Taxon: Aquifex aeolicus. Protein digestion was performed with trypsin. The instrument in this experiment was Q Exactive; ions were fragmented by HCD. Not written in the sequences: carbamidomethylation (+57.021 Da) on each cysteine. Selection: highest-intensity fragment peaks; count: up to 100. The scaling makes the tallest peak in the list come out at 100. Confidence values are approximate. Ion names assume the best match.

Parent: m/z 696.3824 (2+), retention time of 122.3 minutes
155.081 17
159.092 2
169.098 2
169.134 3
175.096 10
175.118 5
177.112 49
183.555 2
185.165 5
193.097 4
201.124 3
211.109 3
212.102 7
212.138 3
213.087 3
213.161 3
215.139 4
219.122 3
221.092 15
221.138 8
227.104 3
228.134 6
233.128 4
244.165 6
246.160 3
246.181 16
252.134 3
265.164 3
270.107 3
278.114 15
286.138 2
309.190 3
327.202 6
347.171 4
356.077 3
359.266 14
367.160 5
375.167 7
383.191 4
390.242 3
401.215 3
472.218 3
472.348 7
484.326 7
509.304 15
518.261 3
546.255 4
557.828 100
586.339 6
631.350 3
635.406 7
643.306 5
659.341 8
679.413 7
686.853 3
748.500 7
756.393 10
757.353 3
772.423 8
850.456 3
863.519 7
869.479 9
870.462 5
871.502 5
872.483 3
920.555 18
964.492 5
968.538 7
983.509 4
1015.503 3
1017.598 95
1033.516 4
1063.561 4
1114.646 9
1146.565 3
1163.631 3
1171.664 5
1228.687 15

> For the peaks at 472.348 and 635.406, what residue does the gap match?
The residue mass of tyrosine (Y) is 163.063, which matches the gap of 163.058.

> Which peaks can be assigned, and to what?
  155.081 internal GP
  185.165 internal IV-CO
  193.097 a2+
  212.102 internal GGP
  213.161 internal IV
  221.092 b2+
  246.181 y2+
  252.134 internal GPP
  270.107 internal PGD
  278.114 b3+
  286.138 internal GDL
  347.171 a4+
  359.266 y3+
  367.160 internal PPGD
  375.167 b4+
  383.191 internal PGDL
  472.218 b5+
  472.348 y4+
  509.304 y9++
  546.255 internal PGDLY
  557.828 y10++
  586.339 y11++
  635.406 y5+
  643.306 internal PPGDLY
  659.341 internal PGDLYI
  748.500 y6+
  757.353 b8+
  863.519 y7+
  920.555 y8+
  1015.503 b10-H2O+
  1017.598 y9+
  1033.516 b10+
  1114.646 y10+
  1146.565 b11+
  1171.664 y11+
  1228.687 y12+

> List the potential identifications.
YGGPPGDLYIIVK
Reliability: near certain